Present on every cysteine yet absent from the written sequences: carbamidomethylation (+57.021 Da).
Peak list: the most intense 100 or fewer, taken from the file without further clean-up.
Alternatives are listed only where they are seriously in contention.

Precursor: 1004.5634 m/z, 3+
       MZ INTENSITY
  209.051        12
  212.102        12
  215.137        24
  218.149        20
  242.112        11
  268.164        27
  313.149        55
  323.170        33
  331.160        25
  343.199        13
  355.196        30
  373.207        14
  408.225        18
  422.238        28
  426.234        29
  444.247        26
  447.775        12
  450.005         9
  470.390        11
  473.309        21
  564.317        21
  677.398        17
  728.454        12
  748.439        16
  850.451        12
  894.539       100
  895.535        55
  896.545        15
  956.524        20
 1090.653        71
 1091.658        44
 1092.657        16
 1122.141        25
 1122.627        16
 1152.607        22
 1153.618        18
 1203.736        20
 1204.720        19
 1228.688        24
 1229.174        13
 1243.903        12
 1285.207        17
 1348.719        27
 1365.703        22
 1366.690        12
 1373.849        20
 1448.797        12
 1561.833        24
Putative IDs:
1. ITASAINVGSGTIQTSHGLLPVPGPAVAALAK | 0.90
Chemical formula: C134H227N37O41
Calculated mass: 3010.6815 Da
Error: -4.4 ppm
Explained intensity: 57%
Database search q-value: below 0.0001
From protein: Putative nickel insertion protein (NITMOv2_0483, A0A0K2G7U4)
Protein's organism: Nitrospira moscoviensis
Residues whose order the peaks leave open: I1-T2, A3-S4, I6-H17, G18-L19, P21-V22, P23-V27, A28-L30, A31-K32
Interpreted peaks: {"218.149": "y2", "473.309": "y5", "894.539": "y10", "447.775": "y10^2", "1090.653": "y12", "1203.736": "y13", "1373.849": "y15", "215.137": "b2", "373.207": "b4", "444.247": "b5", "268.164": "b3-H2O", "355.196": "b4-H2O", "426.234": "b5-H2O", "323.170": "internal-PGPA", "331.160": "internal-TASA", "343.199": "internal-TIQ", "422.238": "internal-PGPAV", "895.535": "y10 isotope", "896.545": "y10 2nd isotope", "1091.658": "y12 isotope", "1092.657": "y12 2nd isotope"}

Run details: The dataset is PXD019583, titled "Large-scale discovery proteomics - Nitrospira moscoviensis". Species: Nitrospira moscoviensis. Sample conditions: run type: fraction series; strain: M-1; genome: NZ_CP011801.1; material: cells; medium: NOB mineral salts medium with nitrite; setting: membrane bioreactor, steady state; extract: soluble protein fraction, high pH reversed-phase fractionated; fraction: high pH fraction 8. Protease used: trypsin. The experiment used Q Exactive as its mass spectrometer.